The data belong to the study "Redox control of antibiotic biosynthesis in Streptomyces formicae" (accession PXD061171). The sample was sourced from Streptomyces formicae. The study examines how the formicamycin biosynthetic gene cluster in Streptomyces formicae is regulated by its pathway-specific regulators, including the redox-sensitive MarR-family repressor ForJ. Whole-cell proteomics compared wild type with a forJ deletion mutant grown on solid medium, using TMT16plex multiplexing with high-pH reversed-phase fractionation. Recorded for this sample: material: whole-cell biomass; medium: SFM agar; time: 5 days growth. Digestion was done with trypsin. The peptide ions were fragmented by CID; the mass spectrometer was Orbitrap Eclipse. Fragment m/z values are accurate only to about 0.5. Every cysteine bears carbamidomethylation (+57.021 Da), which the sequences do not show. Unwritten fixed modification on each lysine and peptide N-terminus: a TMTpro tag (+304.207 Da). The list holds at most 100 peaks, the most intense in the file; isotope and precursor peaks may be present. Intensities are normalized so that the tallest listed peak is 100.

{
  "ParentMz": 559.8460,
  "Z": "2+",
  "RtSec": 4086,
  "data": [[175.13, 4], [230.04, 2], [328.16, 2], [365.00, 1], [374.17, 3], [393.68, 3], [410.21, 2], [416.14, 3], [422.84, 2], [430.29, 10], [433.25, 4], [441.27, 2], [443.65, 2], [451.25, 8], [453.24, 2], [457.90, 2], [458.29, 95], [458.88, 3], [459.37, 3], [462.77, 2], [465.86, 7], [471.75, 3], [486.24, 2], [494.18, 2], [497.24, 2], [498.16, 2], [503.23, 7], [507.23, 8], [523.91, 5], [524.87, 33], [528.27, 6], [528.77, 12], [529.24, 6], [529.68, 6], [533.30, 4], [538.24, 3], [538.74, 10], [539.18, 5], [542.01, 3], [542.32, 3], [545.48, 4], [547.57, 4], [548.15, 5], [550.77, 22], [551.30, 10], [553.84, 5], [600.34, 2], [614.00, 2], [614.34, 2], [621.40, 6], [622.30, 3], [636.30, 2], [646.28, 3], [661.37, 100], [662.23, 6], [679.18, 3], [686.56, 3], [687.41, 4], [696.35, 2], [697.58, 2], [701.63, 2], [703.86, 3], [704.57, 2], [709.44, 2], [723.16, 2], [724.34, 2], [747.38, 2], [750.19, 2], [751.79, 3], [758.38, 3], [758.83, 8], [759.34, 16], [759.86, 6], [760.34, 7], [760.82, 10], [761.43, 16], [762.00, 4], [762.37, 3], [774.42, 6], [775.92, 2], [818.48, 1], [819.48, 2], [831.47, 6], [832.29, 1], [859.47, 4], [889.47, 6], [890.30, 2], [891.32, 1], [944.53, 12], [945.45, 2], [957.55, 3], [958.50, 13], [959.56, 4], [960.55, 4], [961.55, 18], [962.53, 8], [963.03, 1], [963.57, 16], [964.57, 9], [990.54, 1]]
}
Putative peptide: QLDLGLR (confidence 85%); or something unlisted (confidence 15%)
Modified residues: only the fixed ones
Calculated monoisotopic mass: 1117.6780 Da
Intensity explained: 39%
Backbone bonds with an ion: 5 of 6
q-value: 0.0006
Precursor neutral mass: 1117.677 Da
Residues the ladder does not order: L2-D3
Fragment matches:
- y1+, 175.13
- b1+, 433.25
- y4+, 458.29
- b2-H2O+, 528.27
- b2-NH3+, 529.24
- prec-H2O++, 550.77
- b3+, 661.37
- b3+ isotope, 662.23
- b4+, 774.42
- b5+, 831.47
- b5+ isotope, 832.29
- b6+, 944.53
- b6+ isotope, 945.45